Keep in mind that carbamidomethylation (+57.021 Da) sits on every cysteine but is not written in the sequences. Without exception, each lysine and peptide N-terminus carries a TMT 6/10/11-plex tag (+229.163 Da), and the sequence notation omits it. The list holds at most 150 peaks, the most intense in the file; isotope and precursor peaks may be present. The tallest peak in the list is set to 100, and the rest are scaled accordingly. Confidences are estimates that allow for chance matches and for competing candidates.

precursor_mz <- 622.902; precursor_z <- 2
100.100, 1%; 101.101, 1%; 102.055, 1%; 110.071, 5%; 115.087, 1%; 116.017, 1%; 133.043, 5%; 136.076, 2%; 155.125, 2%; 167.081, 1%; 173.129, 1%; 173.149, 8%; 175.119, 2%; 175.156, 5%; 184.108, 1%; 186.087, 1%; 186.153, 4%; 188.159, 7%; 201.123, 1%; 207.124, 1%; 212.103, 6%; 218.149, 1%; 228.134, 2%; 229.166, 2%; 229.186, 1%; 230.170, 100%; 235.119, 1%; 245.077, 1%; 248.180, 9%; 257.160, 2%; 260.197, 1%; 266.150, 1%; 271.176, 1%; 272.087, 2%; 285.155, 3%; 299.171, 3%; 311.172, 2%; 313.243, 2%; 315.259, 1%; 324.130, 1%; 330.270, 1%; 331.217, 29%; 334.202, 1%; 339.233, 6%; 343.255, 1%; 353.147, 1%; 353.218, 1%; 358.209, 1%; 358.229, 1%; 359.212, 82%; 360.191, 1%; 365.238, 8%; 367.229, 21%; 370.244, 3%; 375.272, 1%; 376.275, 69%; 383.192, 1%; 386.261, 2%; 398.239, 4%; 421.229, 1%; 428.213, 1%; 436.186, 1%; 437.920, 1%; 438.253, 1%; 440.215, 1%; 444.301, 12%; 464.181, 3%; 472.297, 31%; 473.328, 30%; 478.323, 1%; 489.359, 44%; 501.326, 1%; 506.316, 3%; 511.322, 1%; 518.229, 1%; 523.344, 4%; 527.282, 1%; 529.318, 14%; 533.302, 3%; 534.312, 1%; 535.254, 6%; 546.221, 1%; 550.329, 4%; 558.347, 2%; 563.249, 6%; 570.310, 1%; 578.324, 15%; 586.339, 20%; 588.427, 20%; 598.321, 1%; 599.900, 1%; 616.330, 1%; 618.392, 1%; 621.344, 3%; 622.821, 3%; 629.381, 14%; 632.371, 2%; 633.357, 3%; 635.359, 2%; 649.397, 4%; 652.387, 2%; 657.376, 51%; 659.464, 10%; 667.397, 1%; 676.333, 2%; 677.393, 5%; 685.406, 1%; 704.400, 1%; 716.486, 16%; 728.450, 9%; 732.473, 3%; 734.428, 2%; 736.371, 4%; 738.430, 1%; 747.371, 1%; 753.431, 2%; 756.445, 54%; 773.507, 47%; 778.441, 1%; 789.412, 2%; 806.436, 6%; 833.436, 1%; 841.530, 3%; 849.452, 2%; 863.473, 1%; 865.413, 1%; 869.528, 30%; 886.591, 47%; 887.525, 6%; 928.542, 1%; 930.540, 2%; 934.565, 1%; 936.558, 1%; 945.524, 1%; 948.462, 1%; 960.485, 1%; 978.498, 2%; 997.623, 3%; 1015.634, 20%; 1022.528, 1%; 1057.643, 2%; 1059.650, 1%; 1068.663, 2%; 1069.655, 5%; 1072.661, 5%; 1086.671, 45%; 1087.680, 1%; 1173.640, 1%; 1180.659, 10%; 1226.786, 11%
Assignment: ELGGAVLK
Certainty: 0.99
Elemental formula: C51[13C]8H103N11[15N]2O15
Monoisotopic mass: 1243.7906 Da
Explained intensity: 64%
Peak identities: 376.275 = y(1) +K | 489.359 = y(2) +L | 588.427 = y(3) +V | 659.464 = y(4) +A | 716.486 = y(5) +G | 773.507 = y(6) +G | 886.591 = y(7) +L | 359.212 = b(1) +E | 472.297 = b(2) +L | 529.318 = b(3) +G | 586.339 = b(4) +G | 657.376 = b(5) +A | 756.445 = b(6) +V | 869.528 = b(7) +L | 738.430 = b(6)-H2O | 331.217 = a(1) | 444.301 = a(2) | 501.326 = a(3) | 558.347 = a(4) | 629.381 = a(5) | 728.450 = a(6) | 841.530 = a(7) | 186.087 = internal-GGA | 228.134 = internal-LGG | 285.155 = internal-GGAV | 299.171 = internal-LGGA | 102.055 = imm(E) | 230.170 = whole tag

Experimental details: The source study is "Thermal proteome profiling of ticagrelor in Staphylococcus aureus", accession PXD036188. Sampled organism(s): Staphylococcus aureus. Sample conditions: tmt mix: ticagrelor doses and temperatures (2D thermal proteome profiling). Digestion of the proteins employed trypsin. Instrument used: Q Exactive.